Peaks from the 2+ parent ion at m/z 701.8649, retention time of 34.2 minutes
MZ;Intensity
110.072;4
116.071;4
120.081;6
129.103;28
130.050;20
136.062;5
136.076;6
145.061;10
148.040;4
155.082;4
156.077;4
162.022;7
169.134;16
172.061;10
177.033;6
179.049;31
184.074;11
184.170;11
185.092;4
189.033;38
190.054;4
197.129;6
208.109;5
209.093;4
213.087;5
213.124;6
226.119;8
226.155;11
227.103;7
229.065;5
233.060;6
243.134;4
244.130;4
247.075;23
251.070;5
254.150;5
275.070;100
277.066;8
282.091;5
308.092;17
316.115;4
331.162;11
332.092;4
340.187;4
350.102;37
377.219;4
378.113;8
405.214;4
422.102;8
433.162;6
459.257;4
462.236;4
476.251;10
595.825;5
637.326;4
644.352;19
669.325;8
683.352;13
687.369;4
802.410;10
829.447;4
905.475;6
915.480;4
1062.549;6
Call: DPKFEVIDKPQS (confidence 0.90)
Share of listed intensity explained: 11% | Backbone bonds with an ion: 8 of 11 | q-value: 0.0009 | Organism: Mus musculus | Measured neutral mass: 1401.715 Da
Peak identities:
331.162  y_3
459.257  y_4
687.369  y_6
915.480  y_8
1062.549  y_9
595.825  y_10++
644.352  y_11++
213.087  b_2
829.447  b_7
185.092  a_2
120.081  imm. F

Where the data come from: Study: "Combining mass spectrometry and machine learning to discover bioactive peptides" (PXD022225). Organism: Mus musculus. Sample details: material: liver; strain: C57BL/KS; genotype: Lepr db/+; health: lean control; time: age 15 weeks. The samples were not digested with a protease. The method of fragmentation was HCD.